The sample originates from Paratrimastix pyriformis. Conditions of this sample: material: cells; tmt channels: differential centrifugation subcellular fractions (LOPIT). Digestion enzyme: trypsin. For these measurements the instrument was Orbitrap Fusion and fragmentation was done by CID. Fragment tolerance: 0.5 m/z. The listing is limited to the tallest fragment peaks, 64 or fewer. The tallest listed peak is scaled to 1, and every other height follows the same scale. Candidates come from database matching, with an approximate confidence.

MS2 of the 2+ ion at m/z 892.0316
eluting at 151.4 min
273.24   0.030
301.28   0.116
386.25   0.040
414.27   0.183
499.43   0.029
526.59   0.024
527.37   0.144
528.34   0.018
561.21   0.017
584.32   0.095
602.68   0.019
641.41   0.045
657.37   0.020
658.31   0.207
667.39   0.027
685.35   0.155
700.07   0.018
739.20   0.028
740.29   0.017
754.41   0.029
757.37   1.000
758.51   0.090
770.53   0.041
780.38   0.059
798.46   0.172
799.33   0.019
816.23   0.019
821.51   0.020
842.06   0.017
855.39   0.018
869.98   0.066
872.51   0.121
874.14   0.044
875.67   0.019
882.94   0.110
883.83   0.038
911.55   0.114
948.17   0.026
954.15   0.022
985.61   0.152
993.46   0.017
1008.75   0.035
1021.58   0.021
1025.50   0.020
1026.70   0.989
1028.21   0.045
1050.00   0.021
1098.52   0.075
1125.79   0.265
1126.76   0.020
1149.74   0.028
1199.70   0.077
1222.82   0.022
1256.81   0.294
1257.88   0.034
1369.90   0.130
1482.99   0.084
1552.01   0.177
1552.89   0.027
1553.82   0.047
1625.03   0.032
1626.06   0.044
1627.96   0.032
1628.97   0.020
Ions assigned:
y(7): 757.37
b(8): 1026.70
y(12): 1256.81
b(9): 1125.79
y(6): 658.31
b(2): 414.27
b(13): 1552.01
b(6): 798.46
b(5): 685.35
y(9): 985.61
b(3): 527.37
y(13): 1369.90
y(8): 872.51
b(1): 301.28
b(7): 911.55
precursor-H2O^2: 882.94
b(4): 584.32
y(7) 13C: 758.51
y(14): 1482.99
y(11): 1199.70
y(10): 1098.52
b(6)-H2O: 780.38
y(6)-NH3: 641.41
a(6): 770.53
a(2): 386.25
b(8)-H2O: 1008.75
y(12) 13C: 1257.88
a(1): 273.24
a(3): 499.43
b(5)-H2O: 667.39
b(13) 13C: 1552.89
b(10): 1222.82
b(9) 13C: 1126.76
b(6) 13C: 799.33
b(3) 13C: 528.34
Top candidate: [+229.1629]-ALLGTIIDVPTLDGR (99%)
Modifications: a TMT 6/10/11-plex tag on the N-terminus; Molecular formula: C77[13C]4H140N19[15N]O24; Precursor mass error: +1.8 ppm; Organism: Paratrimastix pyriformis; Peptide ends: one end was not made by the enzyme